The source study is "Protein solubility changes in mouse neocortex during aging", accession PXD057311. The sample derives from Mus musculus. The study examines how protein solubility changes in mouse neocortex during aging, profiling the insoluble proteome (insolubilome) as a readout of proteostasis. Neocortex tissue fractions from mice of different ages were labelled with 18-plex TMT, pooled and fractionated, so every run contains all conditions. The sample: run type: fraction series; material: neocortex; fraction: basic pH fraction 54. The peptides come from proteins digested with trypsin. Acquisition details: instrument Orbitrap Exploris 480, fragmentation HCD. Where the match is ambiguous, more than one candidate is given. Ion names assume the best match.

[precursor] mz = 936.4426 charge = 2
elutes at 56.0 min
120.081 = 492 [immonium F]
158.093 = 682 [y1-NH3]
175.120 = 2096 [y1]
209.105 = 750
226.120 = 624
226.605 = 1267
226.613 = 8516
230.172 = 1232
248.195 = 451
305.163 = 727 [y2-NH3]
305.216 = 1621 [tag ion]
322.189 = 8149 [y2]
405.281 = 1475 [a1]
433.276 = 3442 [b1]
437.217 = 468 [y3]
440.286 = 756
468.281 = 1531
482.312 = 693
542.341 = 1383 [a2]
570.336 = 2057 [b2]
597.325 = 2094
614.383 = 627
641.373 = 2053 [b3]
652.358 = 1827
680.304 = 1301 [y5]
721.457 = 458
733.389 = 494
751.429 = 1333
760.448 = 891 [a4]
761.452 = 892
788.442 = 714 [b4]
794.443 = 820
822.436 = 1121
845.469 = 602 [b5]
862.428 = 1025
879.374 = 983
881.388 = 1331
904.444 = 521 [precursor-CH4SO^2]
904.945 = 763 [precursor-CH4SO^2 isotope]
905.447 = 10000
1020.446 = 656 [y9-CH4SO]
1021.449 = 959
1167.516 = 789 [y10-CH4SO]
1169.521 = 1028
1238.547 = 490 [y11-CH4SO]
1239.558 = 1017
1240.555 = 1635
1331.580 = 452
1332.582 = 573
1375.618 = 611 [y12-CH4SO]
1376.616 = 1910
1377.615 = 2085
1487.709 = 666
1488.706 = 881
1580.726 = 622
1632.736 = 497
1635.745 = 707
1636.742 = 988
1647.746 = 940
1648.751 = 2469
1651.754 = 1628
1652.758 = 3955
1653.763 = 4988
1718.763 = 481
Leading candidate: (tmtpro)-QHAFGM(ox)AENEDFR
ID confidence: very high, 99%
Elemental formula: C74[13C]7H119N21[15N]2O26S; Calculated mass: 1870.8593 Da; Precursor mass error: +6.1 ppm; Backbone bonds with an ion: 9 of 12; Organism: Mus musculus; Order not fixed by the main ion series: M6-E8, N9-E10